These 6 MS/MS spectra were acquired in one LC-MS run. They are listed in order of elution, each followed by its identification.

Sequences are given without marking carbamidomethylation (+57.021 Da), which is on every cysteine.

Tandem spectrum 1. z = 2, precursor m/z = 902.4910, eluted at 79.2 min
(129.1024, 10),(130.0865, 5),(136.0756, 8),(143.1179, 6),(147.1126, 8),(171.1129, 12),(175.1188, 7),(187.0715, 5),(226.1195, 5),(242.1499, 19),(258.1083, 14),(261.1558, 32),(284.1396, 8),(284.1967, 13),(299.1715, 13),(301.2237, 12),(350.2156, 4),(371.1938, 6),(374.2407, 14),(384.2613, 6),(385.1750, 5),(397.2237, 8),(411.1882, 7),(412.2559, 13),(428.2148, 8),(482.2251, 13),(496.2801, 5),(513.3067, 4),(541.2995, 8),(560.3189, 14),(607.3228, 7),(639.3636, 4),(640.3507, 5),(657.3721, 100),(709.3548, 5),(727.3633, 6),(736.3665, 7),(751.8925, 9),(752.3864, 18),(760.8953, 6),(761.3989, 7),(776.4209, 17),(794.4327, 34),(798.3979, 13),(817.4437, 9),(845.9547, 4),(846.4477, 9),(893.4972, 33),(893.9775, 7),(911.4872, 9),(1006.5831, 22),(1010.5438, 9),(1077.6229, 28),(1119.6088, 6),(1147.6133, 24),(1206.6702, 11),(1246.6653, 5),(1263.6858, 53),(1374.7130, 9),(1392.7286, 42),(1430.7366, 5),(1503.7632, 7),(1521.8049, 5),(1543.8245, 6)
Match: LGLQEGEAIVHPWINK, probability 99%
Calculated mass: 1802.9679 Da
Precursor mass error: -0.3 ppm
Cleavages seen: 15 of 15
Residues the ladder does not order: none
Matched peaks:
(129.1024, 10) [y1-18],(130.0865, 5) [y1-17],(136.0756, 8) [unknown],(143.1179, 6) [a2],(147.1126, 8) [y1],(171.1129, 12) [b2],(175.1188, 7) [unknown],(187.0715, 5) [internal EG],(226.1195, 5) [unknown],(242.1499, 19) [internal LQ],(258.1083, 14) [internal QE],(261.1558, 32) [y2],(284.1396, 8) [internal PW],(284.1967, 13) [b3],(299.1715, 13) [internal GLQ],(301.2237, 12) [unknown],(350.2156, 4) [unknown],(371.1938, 6) [internal LQE],(374.2407, 14) [y3],(384.2613, 6) [a4],(385.1750, 5) [unknown],(397.2237, 8) [internal PWI],(411.1882, 7) [unknown],(412.2559, 13) [b4],(428.2148, 8) [internal GLQE],(482.2251, 13) [unknown],(496.2801, 5) [unknown],(513.3067, 4) [a5],(541.2995, 8) [b5],(560.3189, 14) [y4],(607.3228, 7) [unknown],(639.3636, 4) [unknown],(640.3507, 5) [y5-17],(657.3721, 100) [y5],(709.3548, 5) [b7-18],(727.3633, 6) [b7],(736.3665, 7) [unknown],(751.8925, 9) [y13-18^2],(752.3864, 18) [y13-17^2],(760.8953, 6) [y13^2],(761.3989, 7) [y13^2 13C],(776.4209, 17) [unknown],(794.4327, 34) [y6],(798.3979, 13) [b8],(817.4437, 9) [y14^2],(845.9547, 4) [y15^2],(846.4477, 9) [unknown],(893.4972, 33) [y7],(893.9775, 7) [p-17^2],(911.4872, 9) [b9],(1006.5831, 22) [y8],(1010.5438, 9) [b10],(1077.6229, 28) [y9],(1119.6088, 6) [unknown],(1147.6133, 24) [b11],(1206.6702, 11) [y10],(1246.6653, 5) [y11-17],(1263.6858, 53) [y11],(1374.7130, 9) [y12-18],(1392.7286, 42) [y12],(1430.7366, 5) [b13],(1503.7632, 7) [y13-17],(1521.8049, 5) [unknown],(1543.8245, 6) [b14]

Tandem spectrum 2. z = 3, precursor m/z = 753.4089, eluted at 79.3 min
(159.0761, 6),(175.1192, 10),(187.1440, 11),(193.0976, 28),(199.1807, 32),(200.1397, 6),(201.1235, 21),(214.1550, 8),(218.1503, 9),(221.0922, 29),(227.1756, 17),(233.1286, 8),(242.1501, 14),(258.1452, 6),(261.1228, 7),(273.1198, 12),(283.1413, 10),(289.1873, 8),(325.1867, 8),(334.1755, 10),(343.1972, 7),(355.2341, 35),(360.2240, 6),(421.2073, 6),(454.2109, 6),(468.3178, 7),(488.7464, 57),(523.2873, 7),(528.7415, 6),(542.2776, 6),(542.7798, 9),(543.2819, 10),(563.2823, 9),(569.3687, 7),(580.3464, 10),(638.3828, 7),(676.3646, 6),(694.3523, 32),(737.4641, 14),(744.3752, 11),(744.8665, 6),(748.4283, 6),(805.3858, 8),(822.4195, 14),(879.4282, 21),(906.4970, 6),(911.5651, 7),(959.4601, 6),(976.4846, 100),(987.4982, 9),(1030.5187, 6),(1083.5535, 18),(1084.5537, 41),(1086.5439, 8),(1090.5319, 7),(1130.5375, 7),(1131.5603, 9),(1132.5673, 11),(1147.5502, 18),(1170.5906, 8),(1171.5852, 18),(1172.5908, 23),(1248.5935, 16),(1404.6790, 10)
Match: IIQITSVVGVTGNPGQGNYAAAK, probability 99%
Calculated mass: 2257.2066 Da
Precursor mass error: -0.8 ppm
Cleavages seen: 16 of 22
Residues the ladder does not order: S6-V8, G15-Q16, G17-N18, A22-K23
Matched peaks:
(159.0761, 6) [internal TG],(175.1192, 10) [unknown],(187.1440, 11) [unknown],(193.0976, 28) [unknown],(199.1807, 32) [a2],(200.1397, 6) [y2-18],(201.1235, 21) [y2-17],(214.1550, 8) [internal IQ-28],(218.1503, 9) [y2],(221.0922, 29) [unknown],(227.1756, 17) [b2],(233.1286, 8) [unknown],(242.1501, 14) [internal IQ],(258.1452, 6) [internal GVT],(261.1228, 7) [unknown],(273.1198, 12) [internal TGN],(283.1413, 10) [internal PGQ],(289.1873, 8) [y3],(325.1867, 8) [unknown],(334.1755, 10) [unknown],(343.1972, 7) [y4-17],(355.2341, 35) [b3],(360.2240, 6) [y4],(421.2073, 6) [unknown],(454.2109, 6) [unknown],(468.3178, 7) [b4],(488.7464, 57) [y10^2],(523.2873, 7) [y5],(528.7415, 6) [unknown],(542.2776, 6) [unknown],(542.7798, 9) [unknown],(543.2819, 10) [unknown],(563.2823, 9) [unknown],(569.3687, 7) [b5],(580.3464, 10) [unknown],(638.3828, 7) [b6-18],(676.3646, 6) [unknown],(694.3523, 32) [y7],(737.4641, 14) [unknown],(744.3752, 11) [unknown],(744.8665, 6) [unknown],(748.4283, 6) [unknown],(805.3858, 8) [y8-17],(822.4195, 14) [unknown],(879.4282, 21) [y9],(906.4970, 6) [unknown],(911.5651, 7) [b9],(959.4601, 6) [y10-17],(976.4846, 100) [y10],(987.4982, 9) [unknown],(1030.5187, 6) [unknown],(1083.5535, 18) [unknown],(1084.5537, 41) [unknown],(1086.5439, 8) [unknown],(1090.5319, 7) [y11],(1130.5375, 7) [unknown],(1131.5603, 9) [unknown],(1132.5673, 11) [unknown],(1147.5502, 18) [y12],(1170.5906, 8) [unknown],(1171.5852, 18) [unknown],(1172.5908, 23) [unknown],(1248.5935, 16) [y13],(1404.6790, 10) [y15]

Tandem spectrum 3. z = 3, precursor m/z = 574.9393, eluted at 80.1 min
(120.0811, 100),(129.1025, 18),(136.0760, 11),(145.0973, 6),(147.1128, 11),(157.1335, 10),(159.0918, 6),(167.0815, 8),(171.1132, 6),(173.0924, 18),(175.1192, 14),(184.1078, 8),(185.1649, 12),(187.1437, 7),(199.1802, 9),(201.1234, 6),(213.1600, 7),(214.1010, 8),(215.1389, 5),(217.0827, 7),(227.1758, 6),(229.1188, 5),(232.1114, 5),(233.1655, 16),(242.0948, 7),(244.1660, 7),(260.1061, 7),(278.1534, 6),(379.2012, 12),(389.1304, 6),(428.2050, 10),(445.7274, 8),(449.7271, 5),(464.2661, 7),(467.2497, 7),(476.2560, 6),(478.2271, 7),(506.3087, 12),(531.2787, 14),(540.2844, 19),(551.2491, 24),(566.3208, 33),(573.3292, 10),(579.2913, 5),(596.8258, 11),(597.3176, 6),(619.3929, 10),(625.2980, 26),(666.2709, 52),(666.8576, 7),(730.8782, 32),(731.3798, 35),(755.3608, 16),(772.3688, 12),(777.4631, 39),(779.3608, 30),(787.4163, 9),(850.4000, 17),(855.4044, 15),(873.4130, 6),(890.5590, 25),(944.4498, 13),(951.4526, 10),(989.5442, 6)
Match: KYADFFTAIDGDTMK, probability 99%
Calculated mass: 1721.7971 Da
Precursor mass error: -0.6 ppm
Cleavages seen: 10 of 14
Residues the ladder does not order: K1-D4, G11-D12
Matched peaks:
(120.0811, 100) [immonium F],(129.1025, 18) [y1-18],(136.0760, 11) [immonium Y],(145.0973, 6) [internal TA-28],(147.1128, 11) [y1],(157.1335, 10) [unknown],(159.0918, 6) [unknown],(167.0815, 8) [unknown],(171.1132, 6) [unknown],(173.0924, 18) [internal TA],(175.1192, 14) [unknown],(184.1078, 8) [unknown],(185.1649, 12) [unknown],(187.1437, 7) [unknown],(199.1802, 9) [unknown],(201.1234, 6) [internal ID-28],(213.1600, 7) [unknown],(214.1010, 8) [unknown],(215.1389, 5) [unknown],(217.0827, 7) [internal DT],(227.1758, 6) [unknown],(229.1188, 5) [internal ID],(232.1114, 5) [unknown],(233.1655, 16) [unknown],(242.0948, 7) [unknown],(244.1660, 7) [unknown],(260.1061, 7) [unknown],(278.1534, 6) [y2],(379.2012, 12) [y3],(389.1304, 6) [internal DGDT],(428.2050, 10) [b7-18^2],(445.7274, 8) [unknown],(449.7271, 5) [unknown],(464.2661, 7) [unknown],(467.2497, 7) [unknown],(476.2560, 6) [unknown],(478.2271, 7) [b4],(506.3087, 12) [unknown],(531.2787, 14) [unknown],(540.2844, 19) [unknown],(551.2491, 24) [y5],(566.3208, 33) [unknown],(573.3292, 10) [unknown],(579.2913, 5) [unknown],(596.8258, 11) [unknown],(597.3176, 6) [unknown],(619.3929, 10) [unknown],(625.2980, 26) [b5],(666.2709, 52) [y6],(666.8576, 7) [unknown],(730.8782, 32) [unknown],(731.3798, 35) [unknown],(755.3608, 16) [unknown],(772.3688, 12) [b6],(777.4631, 39) [unknown],(779.3608, 30) [y7],(787.4163, 9) [unknown],(850.4000, 17) [y8],(855.4044, 15) [b7-18],(873.4130, 6) [b7],(890.5590, 25) [unknown],(944.4498, 13) [b8],(951.4526, 10) [y9],(989.5442, 6) [unknown]

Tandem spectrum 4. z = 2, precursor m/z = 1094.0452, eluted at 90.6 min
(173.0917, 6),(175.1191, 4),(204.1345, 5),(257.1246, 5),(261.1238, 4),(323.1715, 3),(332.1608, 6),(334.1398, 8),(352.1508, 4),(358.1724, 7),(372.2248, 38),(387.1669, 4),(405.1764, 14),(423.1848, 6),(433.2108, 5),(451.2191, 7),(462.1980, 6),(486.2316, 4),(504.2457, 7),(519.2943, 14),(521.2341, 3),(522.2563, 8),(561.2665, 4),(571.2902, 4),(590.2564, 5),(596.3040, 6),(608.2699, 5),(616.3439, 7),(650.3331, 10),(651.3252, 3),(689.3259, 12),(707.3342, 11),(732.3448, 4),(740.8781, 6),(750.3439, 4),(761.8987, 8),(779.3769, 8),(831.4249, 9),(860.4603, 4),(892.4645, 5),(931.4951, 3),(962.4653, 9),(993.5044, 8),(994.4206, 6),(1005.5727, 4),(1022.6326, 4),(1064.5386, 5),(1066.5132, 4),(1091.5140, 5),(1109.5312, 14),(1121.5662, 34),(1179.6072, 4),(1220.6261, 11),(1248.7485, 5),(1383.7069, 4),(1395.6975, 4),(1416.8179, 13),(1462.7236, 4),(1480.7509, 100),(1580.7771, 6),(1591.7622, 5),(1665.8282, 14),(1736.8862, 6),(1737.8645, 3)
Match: VSYTAGQPYVGATLEMFPAGK, probability 99%
Calculated mass: 2186.0718 Da
Precursor mass error: +1.9 ppm
Cleavages seen: 14 of 20
Residues the ladder does not order: V1-T4, G6-Q7, P18-A19, G20-K21
Matched peaks:
(173.0917, 6) [internal TA],(175.1191, 4) [unknown],(204.1345, 5) [y2],(257.1246, 5) [internal AGQ],(261.1238, 4) [internal PY],(323.1715, 3) [unknown],(332.1608, 6) [b3-18],(334.1398, 8) [internal SYT-18],(352.1508, 4) [internal SYT],(358.1724, 7) [internal TAGQ],(372.2248, 38) [y4],(387.1669, 4) [unknown],(405.1764, 14) [unknown],(423.1848, 6) [internal SYTA],(433.2108, 5) [b4-18],(451.2191, 7) [b4],(462.1980, 6) [unknown],(486.2316, 4) [unknown],(504.2457, 7) [b5-18],(519.2943, 14) [y5],(521.2341, 3) [unknown],(522.2563, 8) [b5],(561.2665, 4) [b6-18],(571.2902, 4) [unknown],(590.2564, 5) [unknown],(596.3040, 6) [unknown],(608.2699, 5) [unknown],(616.3439, 7) [unknown],(650.3331, 10) [y6],(651.3252, 3) [unknown],(689.3259, 12) [b7-18],(707.3342, 11) [b7],(732.3448, 4) [unknown],(740.8781, 6) [y14^2],(750.3439, 4) [unknown],(761.8987, 8) [unknown],(779.3769, 8) [y7],(831.4249, 9) [unknown],(860.4603, 4) [unknown],(892.4645, 5) [y8],(931.4951, 3) [unknown],(962.4653, 9) [unknown],(993.5044, 8) [y9],(994.4206, 6) [unknown],(1005.5727, 4) [unknown],(1022.6326, 4) [unknown],(1064.5386, 5) [y10],(1066.5132, 4) [b10],(1091.5140, 5) [unknown],(1109.5312, 14) [unknown],(1121.5662, 34) [y11],(1179.6072, 4) [unknown],(1220.6261, 11) [y12],(1248.7485, 5) [unknown],(1383.7069, 4) [y13],(1395.6975, 4) [unknown],(1416.8179, 13) [unknown],(1462.7236, 4) [unknown],(1480.7509, 100) [y14],(1580.7771, 6) [unknown],(1591.7622, 5) [unknown],(1665.8282, 14) [y16],(1736.8862, 6) [y17],(1737.8645, 3) [unknown]
Another precursor seems to contribute: AQDEYGQDTFTAMIGAEAIR, 2+, precursor 1094.00. Ions: y1 175.1191, y6 616.3439, y8 860.4603, y13 1395.6975, y15 1580.7771

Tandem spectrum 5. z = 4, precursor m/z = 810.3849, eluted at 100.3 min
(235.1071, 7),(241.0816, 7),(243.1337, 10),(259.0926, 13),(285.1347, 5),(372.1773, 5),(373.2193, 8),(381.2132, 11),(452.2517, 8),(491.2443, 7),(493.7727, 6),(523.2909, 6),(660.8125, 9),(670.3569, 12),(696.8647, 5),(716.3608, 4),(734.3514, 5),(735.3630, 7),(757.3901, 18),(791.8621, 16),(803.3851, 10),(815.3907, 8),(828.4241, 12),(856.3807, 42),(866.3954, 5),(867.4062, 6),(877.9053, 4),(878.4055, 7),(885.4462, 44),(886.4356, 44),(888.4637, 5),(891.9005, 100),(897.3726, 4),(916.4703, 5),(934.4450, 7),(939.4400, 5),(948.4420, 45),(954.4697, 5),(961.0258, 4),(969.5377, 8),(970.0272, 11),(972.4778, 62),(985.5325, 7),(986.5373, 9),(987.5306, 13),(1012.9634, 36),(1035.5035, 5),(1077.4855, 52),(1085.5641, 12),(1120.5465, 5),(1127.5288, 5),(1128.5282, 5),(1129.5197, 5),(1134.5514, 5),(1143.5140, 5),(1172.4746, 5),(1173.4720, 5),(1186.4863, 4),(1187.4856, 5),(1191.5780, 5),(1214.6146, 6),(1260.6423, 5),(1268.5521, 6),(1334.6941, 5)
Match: SEREEALAPHAEFDEALEEISGASFAAYAK, probability 99%
Calculated mass: 3237.5102 Da
Precursor mass error: +0.1 ppm
Cleavages seen: 21 of 29
Residues the ladder does not order: S1-L7, Y28-K30
Matched peaks:
(235.1071, 7) [internal SF],(241.0816, 7) [internal EE-18],(243.1337, 10) [internal LE],(259.0926, 13) [internal EE],(285.1347, 5) [unknown],(372.1773, 5) [internal LEE],(373.2193, 8) [unknown],(381.2132, 11) [y3],(452.2517, 8) [y4],(491.2443, 7) [unknown],(493.7727, 6) [unknown],(523.2909, 6) [y5],(660.8125, 9) [b12^2],(670.3569, 12) [y6],(696.8647, 5) [unknown],(716.3608, 4) [unknown],(734.3514, 5) [b13^2],(735.3630, 7) [unknown],(757.3901, 18) [y7],(791.8621, 16) [b14^2],(803.3851, 10) [unknown],(815.3907, 8) [b7],(828.4241, 12) [y8],(856.3807, 42) [b15^2],(866.3954, 5) [unknown],(867.4062, 6) [unknown],(877.9053, 4) [y17-17^2],(878.4055, 7) [y17-17^2 13C],(885.4462, 44) [y9],(886.4356, 44) [b8],(888.4637, 5) [unknown],(891.9005, 100) [b16^2],(897.3726, 4) [unknown],(916.4703, 5) [unknown],(934.4450, 7) [unknown],(939.4400, 5) [b17-18^2],(948.4420, 45) [b17^2],(954.4697, 5) [y10-18],(961.0258, 4) [unknown],(969.5377, 8) [unknown],(970.0272, 11) [unknown],(972.4778, 62) [y10],(985.5325, 7) [unknown],(986.5373, 9) [unknown],(987.5306, 13) [unknown],(1012.9634, 36) [b18^2],(1035.5035, 5) [unknown],(1077.4855, 52) [b19^2],(1085.5641, 12) [y11],(1120.5465, 5) [b10],(1127.5288, 5) [unknown],(1128.5282, 5) [y21^2],(1129.5197, 5) [unknown],(1134.5514, 5) [unknown],(1143.5140, 5) [unknown],(1172.4746, 5) [unknown],(1173.4720, 5) [unknown],(1186.4863, 4) [unknown],(1187.4856, 5) [unknown],(1191.5780, 5) [b11],(1214.6146, 6) [y12],(1260.6423, 5) [unknown],(1268.5521, 6) [unknown],(1334.6941, 5) [unknown]

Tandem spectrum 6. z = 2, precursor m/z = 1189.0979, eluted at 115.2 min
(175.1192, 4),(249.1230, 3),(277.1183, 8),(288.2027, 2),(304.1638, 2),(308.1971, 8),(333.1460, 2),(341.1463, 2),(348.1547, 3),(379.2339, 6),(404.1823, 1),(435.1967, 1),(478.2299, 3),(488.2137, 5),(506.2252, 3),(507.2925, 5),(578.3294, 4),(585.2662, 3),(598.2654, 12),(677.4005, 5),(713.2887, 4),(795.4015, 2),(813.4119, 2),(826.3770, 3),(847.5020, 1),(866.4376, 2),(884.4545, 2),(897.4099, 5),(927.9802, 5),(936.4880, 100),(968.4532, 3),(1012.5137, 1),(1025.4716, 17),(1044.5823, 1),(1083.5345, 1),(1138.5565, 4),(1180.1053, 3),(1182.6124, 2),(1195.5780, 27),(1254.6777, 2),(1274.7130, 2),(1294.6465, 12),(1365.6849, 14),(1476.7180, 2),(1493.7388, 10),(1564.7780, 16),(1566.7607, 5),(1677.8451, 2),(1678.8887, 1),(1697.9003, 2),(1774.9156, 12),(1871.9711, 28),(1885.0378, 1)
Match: FEAGTPPIAQAVGLGAALDYMER, probability 99%
Calculated mass: 2376.1784 Da
Precursor mass error: +1.2 ppm
Cleavages seen: 18 of 22
Residues the ladder does not order: F1-E2, G4-T5, P7-I8, Y20-M21
Matched peaks:
(175.1192, 4) [y1],(249.1230, 3) [a2],(277.1183, 8) [b2],(288.2027, 2) [unknown],(304.1638, 2) [y2],(308.1971, 8) [internal PPI],(333.1460, 2) [unknown],(341.1463, 2) [unknown],(348.1547, 3) [b3],(379.2339, 6) [internal PPIA],(404.1823, 1) [unknown],(435.1967, 1) [unknown],(478.2299, 3) [a5],(488.2137, 5) [b5-18],(506.2252, 3) [b5],(507.2925, 5) [internal PPIAQ],(578.3294, 4) [internal PPIAQA],(585.2662, 3) [b6-18],(598.2654, 12) [y4],(677.4005, 5) [unknown],(713.2887, 4) [y5],(795.4015, 2) [b8-18],(813.4119, 2) [b8],(826.3770, 3) [y6],(847.5020, 1) [unknown],(866.4376, 2) [b9-18],(884.4545, 2) [b9],(897.4099, 5) [y7],(927.9802, 5) [y18-17^2],(936.4880, 100) [y18^2],(968.4532, 3) [y8],(1012.5137, 1) [b10],(1025.4716, 17) [y9],(1044.5823, 1) [unknown],(1083.5345, 1) [unknown],(1138.5565, 4) [y10],(1180.1053, 3) [unknown],(1182.6124, 2) [b12],(1195.5780, 27) [y11],(1254.6777, 2) [unknown],(1274.7130, 2) [unknown],(1294.6465, 12) [y12],(1365.6849, 14) [y13],(1476.7180, 2) [y14-17],(1493.7388, 10) [y14],(1564.7780, 16) [y15],(1566.7607, 5) [unknown],(1677.8451, 2) [unknown],(1678.8887, 1) [unknown],(1697.9003, 2) [unknown],(1774.9156, 12) [y17],(1871.9711, 28) [y18],(1885.0378, 1) [unknown]

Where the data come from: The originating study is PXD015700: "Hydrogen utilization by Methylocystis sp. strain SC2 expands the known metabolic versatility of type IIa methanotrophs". This one is from Methylocystis hydrogenophila. Sample conditions: strain: SC2; material: cells. The protease here was trypsin. For these measurements the instrument was Q Exactive.